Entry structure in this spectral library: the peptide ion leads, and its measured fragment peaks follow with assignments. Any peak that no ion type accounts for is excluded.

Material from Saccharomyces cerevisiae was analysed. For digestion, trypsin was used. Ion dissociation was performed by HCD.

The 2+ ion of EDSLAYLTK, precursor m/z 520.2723
102.055 36 a1
129.103 51 y1-18
130.087 23 y1-17
136.077 64 immonium Y
147.113 41 y1
217.084 18 a2
227.068 23 b2-18
230.152 13 y2-18
245.079 21 b2
248.161 67 y2
314.101 21 b3-18
348.194 17 LAY internal
361.246 36 y3
427.183 20 b4-18
449.243 10 AYLT internal
524.311 56 y4
595.348 100 y5
708.436 15 y6
795.469 26 y7
Estimated confidence: 99%

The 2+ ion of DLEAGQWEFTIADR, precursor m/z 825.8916
102.055 10 immonium E
120.081 28 immonium F
159.092 9 immonium W
175.120 33 y1
201.124 100 a2
229.119 49 b2
358.163 19 b3
361.186 13 y3
575.320 17 y5
722.389 14 y6
851.427 22 y7
1037.505 43 y8
1222.576 47 y10
1293.634 18 y11
Estimated confidence: 99%

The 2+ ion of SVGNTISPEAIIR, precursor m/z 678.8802
159.114 59 a2
172.072 5 GN internal
175.120 18 y1
187.109 20 b2
201.125 7 IS internal
216.099 5 NT internal
244.131 9 b3
255.111 9 GNT-18 internal
273.121 13 GNT internal
459.221 5 b5
472.327 8 y4
491.289 7 y9-18^2+
698.422 46 y6
785.455 100 y7
898.541 43 y8
999.587 20 y9
1170.653 29 y11
Estimated confidence: 99%

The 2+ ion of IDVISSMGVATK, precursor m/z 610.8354
129.103 23 y1-18
130.087 9 y1-17
147.114 24 y1
201.124 27 a2
229.119 75 b2
248.162 49 y2
310.178 12 b3-18
319.200 25 y3
328.188 40 b3
475.291 16 y5
606.331 11 y6
693.364 20 y7
780.396 100 y8
893.479 45 y9
992.547 20 y10
1107.584 25 y11
Estimated confidence: 99%